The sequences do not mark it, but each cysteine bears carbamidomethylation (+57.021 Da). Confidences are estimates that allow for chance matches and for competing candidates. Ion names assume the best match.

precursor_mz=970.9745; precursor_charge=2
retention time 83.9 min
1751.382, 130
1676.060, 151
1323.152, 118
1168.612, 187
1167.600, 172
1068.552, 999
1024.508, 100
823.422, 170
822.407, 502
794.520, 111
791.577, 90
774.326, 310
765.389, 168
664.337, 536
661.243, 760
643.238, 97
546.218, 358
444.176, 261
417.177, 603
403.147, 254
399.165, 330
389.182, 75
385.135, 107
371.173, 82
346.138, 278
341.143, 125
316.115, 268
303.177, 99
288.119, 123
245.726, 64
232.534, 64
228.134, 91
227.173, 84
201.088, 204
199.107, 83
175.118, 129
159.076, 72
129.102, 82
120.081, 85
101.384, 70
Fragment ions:
175.118	y1
303.177	y3
664.337	y6
765.389	y7
822.407	y8
1068.552	y10
1167.600	y11
346.138	b3
417.177	b4
546.218	b5
661.243	b6
774.326	b7
399.165	b4-H2O
643.238	b6-H2O
389.182	a4
159.076	internal-SA
199.107	internal-TP
201.088	internal-AE
288.119	internal-SAE
316.115	internal-AED
403.147	internal-SAED
120.081	imm. F
1168.612	y11 13C
Suggested sequence: [-17.0265]-QFSAEDLVVFGTPTYAGR
Confidence: 99%
PTMs: cyclisation to pyroglutamate on the N-terminus | Monoisotopic mass: 1939.9316 Da | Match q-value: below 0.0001

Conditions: Experimental condition: material: cell pellet. Digestion: trypsin. The measurements were made on Q Exactive.